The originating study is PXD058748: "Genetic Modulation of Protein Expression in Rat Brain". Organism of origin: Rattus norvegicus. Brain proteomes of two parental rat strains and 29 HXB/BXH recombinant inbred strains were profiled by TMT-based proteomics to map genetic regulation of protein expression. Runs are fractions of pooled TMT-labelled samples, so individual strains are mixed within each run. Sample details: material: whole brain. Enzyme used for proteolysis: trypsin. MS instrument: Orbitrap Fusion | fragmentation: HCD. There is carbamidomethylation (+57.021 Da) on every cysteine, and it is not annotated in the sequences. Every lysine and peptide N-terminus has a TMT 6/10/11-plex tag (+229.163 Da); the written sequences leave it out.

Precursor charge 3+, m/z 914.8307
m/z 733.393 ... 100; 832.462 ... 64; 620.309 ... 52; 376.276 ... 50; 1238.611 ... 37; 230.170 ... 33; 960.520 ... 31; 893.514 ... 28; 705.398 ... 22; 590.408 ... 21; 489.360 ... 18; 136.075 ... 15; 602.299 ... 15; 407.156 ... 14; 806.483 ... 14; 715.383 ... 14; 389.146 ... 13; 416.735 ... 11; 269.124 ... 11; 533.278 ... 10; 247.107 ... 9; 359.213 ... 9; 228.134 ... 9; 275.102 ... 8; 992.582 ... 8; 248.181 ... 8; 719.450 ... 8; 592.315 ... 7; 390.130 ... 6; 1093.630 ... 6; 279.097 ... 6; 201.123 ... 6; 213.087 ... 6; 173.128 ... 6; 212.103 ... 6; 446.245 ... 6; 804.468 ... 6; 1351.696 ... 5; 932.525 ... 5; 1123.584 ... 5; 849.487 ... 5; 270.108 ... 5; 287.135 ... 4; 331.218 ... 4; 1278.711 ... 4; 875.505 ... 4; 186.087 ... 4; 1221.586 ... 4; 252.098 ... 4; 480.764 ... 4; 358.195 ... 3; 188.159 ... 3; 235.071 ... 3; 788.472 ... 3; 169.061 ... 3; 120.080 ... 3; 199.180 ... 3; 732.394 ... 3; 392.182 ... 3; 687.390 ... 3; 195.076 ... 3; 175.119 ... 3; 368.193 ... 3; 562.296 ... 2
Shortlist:
#1 ESSSLVQYDLIGQTVSSETIK 99%
Modified residues: only the fixed ones; Formula: C114[13C]8H202N26[15N]2O42; Theoretical neutral mass: 2741.4741 Da; Precursor error: -1.4 ppm; Matched intensity: 85%; Bond coverage: 19 of 20; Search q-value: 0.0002; Protein match: Gamma-aminobutyric acid receptor subunit alpha-4 (Gabra4, P28471); Residues: 217-237; Organism: Rattus norvegicus; Precursor neutral mass: 2741.470 Da; Order taken from the database: G12-Q13
Fragment assignments:
m/z 733.393 ... 100 [b5]; 832.462 ... 64 [b6]; 620.309 ... 52 [b4]; 376.276 ... 50 [y1]; 1238.611 ... 37 [b9]; 230.170 ... 33 [tag ion]; 960.520 ... 31 [b7]; 893.514 ... 28 [y6]; 705.398 ... 22 [a5]; 590.408 ... 21 [y3]; 489.360 ... 18 [y2]; 136.075 ... 15 [imm Y]; 602.299 ... 15 [b4-H2O]; 407.156 ... 14 [QYD internal]; 806.483 ... 14 [y5]; 715.383 ... 14 [b5-H2O]; 389.146 ... 13 [n/a]; 416.735 ... 11 [n/a]; 269.124 ... 11 [GQT-H2O internal]; 533.278 ... 10 [b3]; 247.107 ... 9 [n/a]; 359.213 ... 9 [b1]; 228.134 ... 9 [VQ internal]; 275.102 ... 8 [n/a]; 992.582 ... 8 [y7]; 248.181 ... 8 [n/a]; 719.450 ... 8 [y4]; 592.315 ... 7 [a4]; 390.130 ... 6 [n/a]; 1093.630 ... 6 [y8]; 279.097 ... 6 [YD internal]; 201.123 ... 6 [SL internal]; 213.087 ... 6 [n/a]; 173.128 ... 6 [SL-CO internal]; 212.103 ... 6 [n/a]; 446.245 ... 6 [b2]; 804.468 ... 6 [a6]; 1351.696 ... 5 [b10]; 932.525 ... 5 [a7]; 1123.584 ... 5 [b8]; 849.487 ... 5 [n/a]; 270.108 ... 5 [n/a]; 287.135 ... 4 [GQT internal]; 331.218 ... 4 [a1]; 1278.711 ... 4 [y10]; 875.505 ... 4 [y6-H2O]; 186.087 ... 4 [GQ internal]; 1221.586 ... 4 [b9-NH3]; 252.098 ... 4 [n/a]; 480.764 ... 4 [n/a]; 358.195 ... 3 [n/a]; 188.159 ... 3 [n/a]; 235.071 ... 3 [n/a]; 788.472 ... 3 [y5-H2O]; 169.061 ... 3 [n/a]; 120.080 ... 3 [n/a]; 199.180 ... 3 [n/a]; 732.394 ... 3 [n/a]; 392.182 ... 3 [YDL internal]; 687.390 ... 3 [y11-H2O++]; 195.076 ... 3 [n/a]; 175.119 ... 3 [n/a]; 368.193 ... 3 [n/a]; 562.296 ... 2 [n/a]